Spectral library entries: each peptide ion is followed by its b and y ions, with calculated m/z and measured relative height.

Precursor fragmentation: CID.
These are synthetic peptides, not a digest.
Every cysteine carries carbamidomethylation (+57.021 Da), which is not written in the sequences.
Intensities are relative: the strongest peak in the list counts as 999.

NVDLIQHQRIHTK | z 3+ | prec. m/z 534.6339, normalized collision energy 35
193.113 1 y_3++
214.119 49 b_2+
248.160 5 y_2+
327.706 3 y_5++
329.146 20 b_3+
385.219 3 y_3+
391.735 9 y_6++
442.230 16 b_4+
460.265 20 y_7++
474.749 1 b_8++
524.294 70 y_8++
552.799 5 b_9++
555.314 6 b_5+
580.836 38 y_9++
609.341 3 b_10++
637.378 97 y_10++
654.405 9 y_5+
677.871 22 b_11++
683.372 4 b_6+
694.891 999 y_11++
728.394 21 b_12++
744.426 26 y_12++
782.463 9 y_6+
820.431 3 b_7+
919.522 1 y_7+
948.490 1 b_8+
1047.581 1 y_8+
1217.675 1 b_10+

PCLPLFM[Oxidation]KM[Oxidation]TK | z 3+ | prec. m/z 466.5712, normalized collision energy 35
147.113 13 y_1+
248.160 35 y_2+
258.091 287 b_2+
262.149 13 y_4++
335.667 83 y_5++
371.175 206 b_3+
395.196 85 y_3+
409.201 192 y_6++
468.228 4 b_4+
502.259 5 b_8++
514.269 432 y_8++
523.291 169 y_4+
570.811 999 y_9++
575.776 9 b_9++
581.312 489 b_5+
626.300 29 b_10++
650.827 877 y_10++
670.326 226 y_5+
728.380 164 b_6+
817.395 102 y_6+
875.415 30 b_7+
930.479 10 y_7+
1003.510 16 b_8+
1027.531 35 y_8+

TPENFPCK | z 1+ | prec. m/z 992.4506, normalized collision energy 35
307.143 56 y_2+
328.150 27 b_3+
404.196 931 y_3+
442.193 52 b_4+
551.265 346 y_4+
589.262 663 b_5+
665.308 999 y_5+
686.314 51 b_6+
794.350 545 y_6+
846.345 141 b_7+
891.403 228 y_7+